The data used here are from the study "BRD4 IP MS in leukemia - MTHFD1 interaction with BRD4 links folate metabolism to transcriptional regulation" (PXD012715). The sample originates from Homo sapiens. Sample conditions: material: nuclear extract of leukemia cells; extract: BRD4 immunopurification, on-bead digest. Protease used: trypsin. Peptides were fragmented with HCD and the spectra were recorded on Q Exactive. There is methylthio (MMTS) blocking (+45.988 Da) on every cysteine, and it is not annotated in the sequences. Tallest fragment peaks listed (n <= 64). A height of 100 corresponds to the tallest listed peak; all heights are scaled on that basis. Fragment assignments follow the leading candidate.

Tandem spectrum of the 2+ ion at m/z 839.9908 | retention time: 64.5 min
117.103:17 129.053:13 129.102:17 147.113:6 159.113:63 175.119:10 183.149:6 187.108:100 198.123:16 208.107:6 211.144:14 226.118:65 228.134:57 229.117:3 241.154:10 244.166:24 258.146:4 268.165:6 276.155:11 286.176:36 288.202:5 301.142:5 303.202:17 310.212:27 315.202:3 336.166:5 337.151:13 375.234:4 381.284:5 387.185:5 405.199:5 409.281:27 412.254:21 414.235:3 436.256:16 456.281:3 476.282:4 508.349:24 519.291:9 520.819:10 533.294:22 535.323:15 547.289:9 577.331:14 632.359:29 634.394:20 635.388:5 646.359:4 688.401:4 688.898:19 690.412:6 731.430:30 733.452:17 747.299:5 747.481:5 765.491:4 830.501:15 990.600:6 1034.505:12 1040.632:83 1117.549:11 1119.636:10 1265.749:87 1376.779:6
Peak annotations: 129.102 is y1-H2O; 147.113 is y1; 159.113 is a2; 183.149 is internal-PL-CO; 187.108 is b2; 198.123 is internal-QP-CO; 211.144 is internal-PL; 226.118 is internal-QP; 228.134 is internal-VQ; 258.146 is y2-H2O; 268.165 is b3-H2O; 276.155 is y2; 286.176 is b3; 310.212 is internal-PLV; 387.185 is y3-H2O; 405.199 is y3; 409.281 is internal-PLVV; 414.235 is b4; 436.256 is internal-PQPL; 456.281 is internal-VVKE; 508.349 is internal-PLVVV; 520.819 is y9^2+; 533.294 is y4; 535.323 is internal-PQPLV; 632.359 is y5; 634.394 is internal-PQPLVV; 688.401 is y12-H2O^2+; 688.898 is y12-NH3^2+; 731.430 is y6; 830.501 is y7; 1040.632 is y9; 1265.749 is y11; 1376.779 is y12-NH3
Top candidate: SVVQPQPLVVVKEEK (almost certain, 99%)
Elemental formula: C76H131N19O23
Monoisotopic mass: 1677.9665 Da
Precursor mass error: +0.3 ppm
Matched intensity: 75%
Backbone bonds with an ion: 11 of 14
Peptide ends: one end was not made by the enzyme